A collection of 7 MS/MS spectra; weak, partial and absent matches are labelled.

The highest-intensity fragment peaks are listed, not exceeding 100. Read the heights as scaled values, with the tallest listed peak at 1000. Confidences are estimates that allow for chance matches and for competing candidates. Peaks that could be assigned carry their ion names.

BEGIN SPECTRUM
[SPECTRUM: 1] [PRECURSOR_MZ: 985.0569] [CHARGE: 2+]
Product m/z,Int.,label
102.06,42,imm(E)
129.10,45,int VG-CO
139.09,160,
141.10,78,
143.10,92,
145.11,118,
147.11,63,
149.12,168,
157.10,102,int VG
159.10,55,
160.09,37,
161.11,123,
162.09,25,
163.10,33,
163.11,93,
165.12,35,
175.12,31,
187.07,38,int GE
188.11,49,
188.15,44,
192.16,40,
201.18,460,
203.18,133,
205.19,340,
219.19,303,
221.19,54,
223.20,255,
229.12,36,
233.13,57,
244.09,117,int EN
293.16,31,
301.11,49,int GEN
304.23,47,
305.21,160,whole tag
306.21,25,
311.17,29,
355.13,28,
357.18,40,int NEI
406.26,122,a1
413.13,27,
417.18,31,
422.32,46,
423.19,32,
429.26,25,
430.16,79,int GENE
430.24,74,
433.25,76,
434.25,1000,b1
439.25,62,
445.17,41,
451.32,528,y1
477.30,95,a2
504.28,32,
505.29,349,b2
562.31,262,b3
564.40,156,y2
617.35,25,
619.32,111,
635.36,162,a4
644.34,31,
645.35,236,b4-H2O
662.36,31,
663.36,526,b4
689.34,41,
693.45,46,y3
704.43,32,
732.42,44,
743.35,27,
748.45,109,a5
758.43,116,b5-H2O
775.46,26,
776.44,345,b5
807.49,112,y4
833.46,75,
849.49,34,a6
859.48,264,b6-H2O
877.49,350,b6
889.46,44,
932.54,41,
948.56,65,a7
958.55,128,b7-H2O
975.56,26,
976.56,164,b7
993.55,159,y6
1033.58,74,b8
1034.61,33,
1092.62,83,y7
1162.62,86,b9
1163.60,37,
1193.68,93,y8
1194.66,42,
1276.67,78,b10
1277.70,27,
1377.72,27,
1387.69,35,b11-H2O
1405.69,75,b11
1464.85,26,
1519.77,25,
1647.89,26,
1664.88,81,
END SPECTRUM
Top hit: [iTRAQ8plex]-EAGTITVGENEIK[iTRAQ8plex]
Confidence in the match: confident
Mods: an iTRAQ 8-plex tag on the N-terminus and an iTRAQ 8-plex tag on K13
Intensity explained: 60%
Cleavages seen: 12 of 12
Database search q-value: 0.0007

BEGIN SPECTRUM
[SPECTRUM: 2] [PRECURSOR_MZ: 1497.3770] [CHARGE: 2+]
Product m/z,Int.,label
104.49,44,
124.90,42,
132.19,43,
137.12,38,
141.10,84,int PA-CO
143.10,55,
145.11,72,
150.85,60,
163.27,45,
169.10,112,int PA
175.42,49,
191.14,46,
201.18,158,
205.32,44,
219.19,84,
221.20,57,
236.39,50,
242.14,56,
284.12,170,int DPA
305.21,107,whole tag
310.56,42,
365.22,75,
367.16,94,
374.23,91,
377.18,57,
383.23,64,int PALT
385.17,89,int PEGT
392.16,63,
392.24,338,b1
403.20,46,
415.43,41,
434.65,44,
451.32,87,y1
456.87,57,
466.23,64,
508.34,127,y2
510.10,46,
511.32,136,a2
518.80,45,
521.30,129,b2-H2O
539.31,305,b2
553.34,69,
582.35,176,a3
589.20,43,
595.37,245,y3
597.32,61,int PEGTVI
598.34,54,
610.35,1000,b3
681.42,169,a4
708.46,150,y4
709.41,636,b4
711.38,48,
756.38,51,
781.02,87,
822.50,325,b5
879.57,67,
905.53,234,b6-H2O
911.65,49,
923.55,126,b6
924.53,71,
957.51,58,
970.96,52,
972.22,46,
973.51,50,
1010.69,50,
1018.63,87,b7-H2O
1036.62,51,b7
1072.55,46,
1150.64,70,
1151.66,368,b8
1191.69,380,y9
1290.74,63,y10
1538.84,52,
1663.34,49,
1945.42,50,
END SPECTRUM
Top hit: [iTRAQ8plex]-SFAVLTLDPALTVAVPEGTVISGK[iTRAQ8plex]
Confidence in the match: confident
Mods: an iTRAQ 8-plex tag on the N-terminus and an iTRAQ 8-plex tag on K24
Intensity explained: 68%
Cleavages seen: 14 of 23
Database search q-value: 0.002

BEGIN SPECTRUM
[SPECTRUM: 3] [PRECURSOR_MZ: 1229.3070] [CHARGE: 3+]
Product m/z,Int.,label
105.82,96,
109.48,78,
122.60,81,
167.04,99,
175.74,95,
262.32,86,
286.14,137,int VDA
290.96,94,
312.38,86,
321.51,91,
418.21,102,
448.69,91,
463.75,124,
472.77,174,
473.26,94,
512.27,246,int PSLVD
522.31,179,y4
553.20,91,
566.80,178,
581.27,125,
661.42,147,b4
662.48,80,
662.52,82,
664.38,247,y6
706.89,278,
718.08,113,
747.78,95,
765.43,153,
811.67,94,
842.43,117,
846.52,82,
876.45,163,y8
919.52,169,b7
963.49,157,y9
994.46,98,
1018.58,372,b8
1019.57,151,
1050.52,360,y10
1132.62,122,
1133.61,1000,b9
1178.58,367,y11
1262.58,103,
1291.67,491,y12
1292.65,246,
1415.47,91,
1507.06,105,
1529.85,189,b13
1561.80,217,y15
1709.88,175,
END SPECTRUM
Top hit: [iTRAQ8plex]-TALASGNVDPSLVDAVYFGNVIQSSPDAAYLAR
Confidence in the match: probable
Mods: an iTRAQ 8-plex tag on the N-terminus
Intensity explained: 53%
Cleavages seen: 13 of 32
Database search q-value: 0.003

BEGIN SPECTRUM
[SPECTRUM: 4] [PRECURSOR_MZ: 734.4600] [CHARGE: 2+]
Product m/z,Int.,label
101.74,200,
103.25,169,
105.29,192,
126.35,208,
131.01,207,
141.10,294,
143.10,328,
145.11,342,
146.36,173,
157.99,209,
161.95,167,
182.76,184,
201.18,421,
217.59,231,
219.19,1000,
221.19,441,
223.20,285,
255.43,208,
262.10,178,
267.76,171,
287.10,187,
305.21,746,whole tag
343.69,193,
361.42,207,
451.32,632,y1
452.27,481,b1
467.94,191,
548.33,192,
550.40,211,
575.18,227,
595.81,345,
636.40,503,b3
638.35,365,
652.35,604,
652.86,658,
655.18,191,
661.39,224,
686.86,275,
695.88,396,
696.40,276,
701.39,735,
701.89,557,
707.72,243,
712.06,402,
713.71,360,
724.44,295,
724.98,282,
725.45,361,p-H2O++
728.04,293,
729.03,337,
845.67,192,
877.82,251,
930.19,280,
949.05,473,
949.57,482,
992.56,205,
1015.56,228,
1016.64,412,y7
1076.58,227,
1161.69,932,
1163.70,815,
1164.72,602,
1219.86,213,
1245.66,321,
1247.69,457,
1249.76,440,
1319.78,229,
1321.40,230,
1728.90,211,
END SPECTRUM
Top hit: [iTRAQ8plex]-FALVPNAK[iTRAQ8plex]
Confidence in the match: likely

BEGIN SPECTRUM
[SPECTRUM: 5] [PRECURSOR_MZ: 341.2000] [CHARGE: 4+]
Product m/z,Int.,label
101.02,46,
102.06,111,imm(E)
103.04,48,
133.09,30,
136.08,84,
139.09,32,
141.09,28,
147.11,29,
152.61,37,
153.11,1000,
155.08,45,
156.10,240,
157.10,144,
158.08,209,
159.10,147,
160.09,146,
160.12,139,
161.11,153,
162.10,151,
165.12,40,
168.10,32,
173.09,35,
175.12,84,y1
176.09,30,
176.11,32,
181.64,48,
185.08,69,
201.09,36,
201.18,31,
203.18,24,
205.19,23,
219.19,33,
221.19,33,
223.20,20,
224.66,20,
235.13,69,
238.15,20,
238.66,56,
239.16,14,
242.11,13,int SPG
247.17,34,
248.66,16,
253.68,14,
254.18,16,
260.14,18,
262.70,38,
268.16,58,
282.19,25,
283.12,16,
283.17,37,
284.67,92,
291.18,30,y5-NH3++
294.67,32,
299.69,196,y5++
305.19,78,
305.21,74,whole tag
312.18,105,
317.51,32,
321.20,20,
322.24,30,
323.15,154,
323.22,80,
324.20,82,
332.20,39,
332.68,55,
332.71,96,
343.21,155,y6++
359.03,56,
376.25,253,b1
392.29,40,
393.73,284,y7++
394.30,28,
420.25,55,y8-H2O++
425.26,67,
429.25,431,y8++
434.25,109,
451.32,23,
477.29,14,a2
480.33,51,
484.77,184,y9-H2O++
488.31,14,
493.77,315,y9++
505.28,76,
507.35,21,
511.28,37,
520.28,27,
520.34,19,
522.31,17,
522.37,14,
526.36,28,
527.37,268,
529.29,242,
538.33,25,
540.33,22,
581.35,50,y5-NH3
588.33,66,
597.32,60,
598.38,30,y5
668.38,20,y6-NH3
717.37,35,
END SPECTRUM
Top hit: [iTRAQ8plex]-AEATSPGLRR
Confidence in the match: confident
Mods: an iTRAQ 8-plex tag on the N-terminus
Intensity explained: 28%
Cleavages seen: 6 of 9
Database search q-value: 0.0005

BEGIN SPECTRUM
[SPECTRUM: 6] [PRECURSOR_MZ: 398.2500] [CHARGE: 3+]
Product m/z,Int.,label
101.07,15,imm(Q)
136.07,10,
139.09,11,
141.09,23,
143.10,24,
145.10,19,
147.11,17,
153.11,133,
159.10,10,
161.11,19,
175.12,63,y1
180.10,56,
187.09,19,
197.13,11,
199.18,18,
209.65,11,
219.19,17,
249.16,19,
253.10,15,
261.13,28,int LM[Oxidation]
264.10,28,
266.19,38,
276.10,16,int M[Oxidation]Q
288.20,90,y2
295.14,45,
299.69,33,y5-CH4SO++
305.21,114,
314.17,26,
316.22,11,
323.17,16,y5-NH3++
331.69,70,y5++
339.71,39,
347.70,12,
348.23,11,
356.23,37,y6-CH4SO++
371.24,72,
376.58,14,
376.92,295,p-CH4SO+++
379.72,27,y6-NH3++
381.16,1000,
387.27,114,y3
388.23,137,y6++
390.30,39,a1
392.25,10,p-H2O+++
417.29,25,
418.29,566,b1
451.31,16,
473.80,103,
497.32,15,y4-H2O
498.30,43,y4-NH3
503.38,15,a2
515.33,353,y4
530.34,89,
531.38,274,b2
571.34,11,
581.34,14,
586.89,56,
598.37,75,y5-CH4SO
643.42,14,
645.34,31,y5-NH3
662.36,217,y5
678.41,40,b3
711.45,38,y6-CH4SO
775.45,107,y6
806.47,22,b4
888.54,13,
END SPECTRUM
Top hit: [iTRAQ8plex]-ILM[Oxidation]QVIR
Confidence in the match: confident
Mods: an iTRAQ 8-plex tag on the N-terminus and oxidation on M3
Intensity explained: 56%
Cleavages seen: 6 of 6
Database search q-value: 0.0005

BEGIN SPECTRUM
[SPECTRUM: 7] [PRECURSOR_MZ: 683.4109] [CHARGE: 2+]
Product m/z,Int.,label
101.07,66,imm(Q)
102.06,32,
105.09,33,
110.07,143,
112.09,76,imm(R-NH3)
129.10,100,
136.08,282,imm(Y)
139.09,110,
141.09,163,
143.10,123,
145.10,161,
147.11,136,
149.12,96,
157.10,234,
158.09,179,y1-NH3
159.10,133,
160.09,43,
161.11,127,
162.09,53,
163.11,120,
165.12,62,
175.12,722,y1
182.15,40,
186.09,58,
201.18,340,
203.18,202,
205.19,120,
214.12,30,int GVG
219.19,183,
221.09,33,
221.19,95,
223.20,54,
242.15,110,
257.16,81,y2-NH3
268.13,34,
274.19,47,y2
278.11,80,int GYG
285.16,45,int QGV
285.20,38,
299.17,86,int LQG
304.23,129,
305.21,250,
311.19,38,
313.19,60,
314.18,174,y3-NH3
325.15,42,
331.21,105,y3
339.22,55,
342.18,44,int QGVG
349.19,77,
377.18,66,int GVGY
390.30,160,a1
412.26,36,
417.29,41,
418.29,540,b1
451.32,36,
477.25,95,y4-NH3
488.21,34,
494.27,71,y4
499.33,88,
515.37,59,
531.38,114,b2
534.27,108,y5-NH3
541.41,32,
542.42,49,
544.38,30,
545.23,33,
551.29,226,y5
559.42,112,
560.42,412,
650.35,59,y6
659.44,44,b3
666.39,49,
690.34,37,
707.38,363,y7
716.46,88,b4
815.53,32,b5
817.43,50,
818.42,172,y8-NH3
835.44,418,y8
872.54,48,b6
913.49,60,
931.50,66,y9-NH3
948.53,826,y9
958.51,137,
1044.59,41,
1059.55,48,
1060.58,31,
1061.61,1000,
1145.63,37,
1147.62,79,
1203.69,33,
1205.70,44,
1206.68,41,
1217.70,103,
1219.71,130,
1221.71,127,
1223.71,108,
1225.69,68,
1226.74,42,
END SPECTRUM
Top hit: [iTRAQ8plex]-ILQGVGYGVR
Confidence in the match: confident
Mods: an iTRAQ 8-plex tag on the N-terminus
Intensity explained: 44%
Cleavages seen: 9 of 9
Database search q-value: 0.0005

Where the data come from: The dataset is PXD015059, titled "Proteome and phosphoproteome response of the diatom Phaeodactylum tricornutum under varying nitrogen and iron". Sample from Phaeodactylum tricornutum. Digestion: trypsin. The peptides were measured on LTQ Orbitrap Velos.